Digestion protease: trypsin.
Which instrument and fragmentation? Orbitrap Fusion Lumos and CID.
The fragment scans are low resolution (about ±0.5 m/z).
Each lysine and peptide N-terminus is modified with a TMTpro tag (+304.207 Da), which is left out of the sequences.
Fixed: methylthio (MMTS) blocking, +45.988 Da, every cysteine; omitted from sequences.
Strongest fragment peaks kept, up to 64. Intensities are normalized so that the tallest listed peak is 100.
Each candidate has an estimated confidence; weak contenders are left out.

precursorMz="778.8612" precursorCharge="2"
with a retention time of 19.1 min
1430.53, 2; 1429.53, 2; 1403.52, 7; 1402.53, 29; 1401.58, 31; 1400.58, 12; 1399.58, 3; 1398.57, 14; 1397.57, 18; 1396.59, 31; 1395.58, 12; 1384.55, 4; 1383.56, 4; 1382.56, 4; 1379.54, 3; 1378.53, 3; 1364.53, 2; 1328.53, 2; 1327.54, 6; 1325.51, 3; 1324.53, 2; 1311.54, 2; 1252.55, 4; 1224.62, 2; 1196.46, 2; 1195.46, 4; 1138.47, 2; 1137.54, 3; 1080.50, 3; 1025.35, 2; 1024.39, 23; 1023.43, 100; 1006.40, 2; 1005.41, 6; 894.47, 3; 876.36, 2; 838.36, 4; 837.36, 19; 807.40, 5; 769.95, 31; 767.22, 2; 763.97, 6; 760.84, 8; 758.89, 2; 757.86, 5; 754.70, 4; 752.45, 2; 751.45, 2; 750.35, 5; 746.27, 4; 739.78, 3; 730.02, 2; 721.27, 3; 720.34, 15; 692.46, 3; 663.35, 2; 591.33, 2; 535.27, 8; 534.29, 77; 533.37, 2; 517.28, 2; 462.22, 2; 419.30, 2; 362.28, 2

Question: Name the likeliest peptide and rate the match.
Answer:
1. GGDGESSEGGSSAR (99%)

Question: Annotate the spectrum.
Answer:
750.35	y_8
837.36	y_9
1023.43	y_11
1195.46	y_13
362.28	b_1
419.30	b_2
591.33	b_4
720.34	b_5
807.40	b_6
894.47	b_7
1080.50	b_9
1137.54	b_10
1224.62	b_11
1311.54	b_12
1382.56	b_13
876.36	b_7-H2O
692.46	a_5
534.29	y_6 or b_3
769.95	p-H2O^2+
721.27	b_5 isotope
751.45	y_8 isotope
838.36	y_9 isotope
1024.39	y_11 isotope
1196.46	y_13 isotope
1383.56	b_13 isotope